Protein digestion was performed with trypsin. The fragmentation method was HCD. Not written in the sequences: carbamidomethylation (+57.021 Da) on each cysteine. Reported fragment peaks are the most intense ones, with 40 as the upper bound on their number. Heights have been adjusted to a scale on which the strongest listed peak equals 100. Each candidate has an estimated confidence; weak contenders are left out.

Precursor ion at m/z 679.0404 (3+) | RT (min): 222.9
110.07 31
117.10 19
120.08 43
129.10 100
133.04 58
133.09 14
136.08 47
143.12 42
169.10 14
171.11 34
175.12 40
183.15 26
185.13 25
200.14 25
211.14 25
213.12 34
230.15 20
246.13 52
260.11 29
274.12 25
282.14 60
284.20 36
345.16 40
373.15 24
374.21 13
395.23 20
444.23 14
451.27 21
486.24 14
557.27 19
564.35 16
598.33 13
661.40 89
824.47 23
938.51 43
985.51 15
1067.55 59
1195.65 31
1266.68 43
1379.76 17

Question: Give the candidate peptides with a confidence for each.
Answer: [Acetyl]-AVCIAVIAKENYPLYIR
Confidence in the match: very strong

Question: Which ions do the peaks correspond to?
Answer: 661.40: y_5+, 1067.55: y_8+, 133.04: Imm-C(cam), 246.13: int(CI-CO), 136.08: Imm-Y, 1266.68: y_10+, 938.51: y_7+, 143.12: int(AV-CO), 175.12: y_1+, 345.16: a_3+, 284.20: int(IAV), 213.12: b_2+, 171.11: int(AV), 1195.65: y_9+, 260.11: int(VC), 183.15: int(PL-CO), 274.12: int(CI), 185.13: a_2+, 200.14: int(AK), 211.14: int(PL), 373.15: b_3+, 824.47: y_6+, 451.27: y_3+, 557.27: b_5+, 1379.76: y_11+, 564.35: y_4+, 486.24: b_4+, 444.23: int(VCIA), 598.33: y_9++, 374.21: int(YPL)

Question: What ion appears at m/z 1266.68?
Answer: The ion y_10+ gives the peak at m/z 1266.68; it corresponds to the last 10 residues (AKENYPLYIR), charge 1+.

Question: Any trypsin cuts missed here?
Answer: n = 1; after K9.

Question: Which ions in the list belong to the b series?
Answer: b2, b3, b4 and b5.